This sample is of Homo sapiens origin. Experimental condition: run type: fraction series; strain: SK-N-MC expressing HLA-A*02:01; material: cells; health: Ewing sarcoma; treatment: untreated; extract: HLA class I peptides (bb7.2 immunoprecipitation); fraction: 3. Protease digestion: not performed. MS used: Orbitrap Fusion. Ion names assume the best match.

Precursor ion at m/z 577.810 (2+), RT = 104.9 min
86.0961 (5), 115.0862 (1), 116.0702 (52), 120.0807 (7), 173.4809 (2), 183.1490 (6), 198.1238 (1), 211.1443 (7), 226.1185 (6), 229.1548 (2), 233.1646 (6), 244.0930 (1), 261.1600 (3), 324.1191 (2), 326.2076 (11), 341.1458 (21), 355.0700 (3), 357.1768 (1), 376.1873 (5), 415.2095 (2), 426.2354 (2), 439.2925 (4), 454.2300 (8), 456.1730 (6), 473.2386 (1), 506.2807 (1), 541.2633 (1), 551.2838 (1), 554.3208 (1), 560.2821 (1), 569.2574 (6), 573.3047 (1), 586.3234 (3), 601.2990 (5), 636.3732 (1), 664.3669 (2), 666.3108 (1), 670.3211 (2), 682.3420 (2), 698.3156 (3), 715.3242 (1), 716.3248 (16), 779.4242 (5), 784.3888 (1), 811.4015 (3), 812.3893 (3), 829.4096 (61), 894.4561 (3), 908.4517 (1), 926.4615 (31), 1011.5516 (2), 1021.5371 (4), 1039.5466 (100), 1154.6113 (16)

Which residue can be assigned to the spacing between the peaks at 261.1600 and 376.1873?
The separation is 115.0273, consistent with aspartate (D) at residue mass 115.0269.

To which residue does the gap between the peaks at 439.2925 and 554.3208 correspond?
The two peaks differ by 115.0283; this matches aspartate (D), residue mass 115.0269.

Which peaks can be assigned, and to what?
imm(L/I)	86.0961
y1	116.0702
imm(F)	120.0807
internal PQ-CO	198.1238
y2-H2O	211.1443
internal PQ	226.1185
y2	229.1548
a2	233.1646
internal QD	244.0930
b2	261.1600
y3	326.2076
internal DPQ	341.1458
internal QDL	357.1768
b3	376.1873
y4	439.2925
internal LDPQ	454.2300
internal DPQD	456.1730
b4	473.2386
internal PQDLP	551.2838
y5	554.3208
a5	573.3047
b5	601.2990
y6-H2O	664.3669
b6-H2O	698.3156
b6	716.3248
y7	779.4242
b7-H2O	811.4015
b7-NH3	812.3893
b7	829.4096
y8	894.4561
b8-H2O	908.4517
b8	926.4615
a9	1011.5516
b9-H2O	1021.5371
b9	1039.5466
prec	1154.6113

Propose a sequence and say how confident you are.
- FLDPQDLPLP [secure]

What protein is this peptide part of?
Myocardin-related transcription factor B (MRTFB, Q9ULH7), residues 1077 to 1086.